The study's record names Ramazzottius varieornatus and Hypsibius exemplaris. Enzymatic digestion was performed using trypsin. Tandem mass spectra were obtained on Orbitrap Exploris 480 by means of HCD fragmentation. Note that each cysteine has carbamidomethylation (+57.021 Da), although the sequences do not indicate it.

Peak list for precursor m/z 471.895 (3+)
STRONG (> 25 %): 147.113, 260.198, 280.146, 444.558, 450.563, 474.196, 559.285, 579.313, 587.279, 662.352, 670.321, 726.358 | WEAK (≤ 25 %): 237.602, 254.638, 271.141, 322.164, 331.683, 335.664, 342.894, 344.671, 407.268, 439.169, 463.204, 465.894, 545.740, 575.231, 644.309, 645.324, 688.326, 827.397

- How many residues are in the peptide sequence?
  Residue count: 12.

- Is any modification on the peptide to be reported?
  Yes. On the peptide: oxidation on M7.

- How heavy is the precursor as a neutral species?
  Neutral mass: 1412.663 Da; formula: (m/z − 1.00728) × 3.

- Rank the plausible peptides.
  SDRDITM[Oxidation]GDFLK
Conf.: 99%

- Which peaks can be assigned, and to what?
  147.113: y1+ | 260.198: y2+ | 407.268: y3+ | 579.313: y5+ | 726.358: y6+ | 827.397: y7+ | 474.196: b4+ | 237.602: b4++ | 587.279: b5+ | 688.326: b6+ | 344.671: b6++ | 662.352: y6-CH4SO+ | 670.321: b6-H2O+ | 335.664: b6-H2O++ | 559.285: a5+ | 450.563: precursor-CH4SO+++ | 465.894: precursor-H2O+++

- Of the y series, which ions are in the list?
  y1, y2, y3, y5, y6 and y7.

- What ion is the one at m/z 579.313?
  The peak at m/z 579.313 is y5+: the last 5 residues (GDFLK), charge 1+.

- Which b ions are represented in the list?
  b4, b5 and b6.

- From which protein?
  Fe2OG dioxygenase domain-containing protein (BV898_05016, A0A1W0X0F0, Hypsibius exemplaris), residues 276 to 287.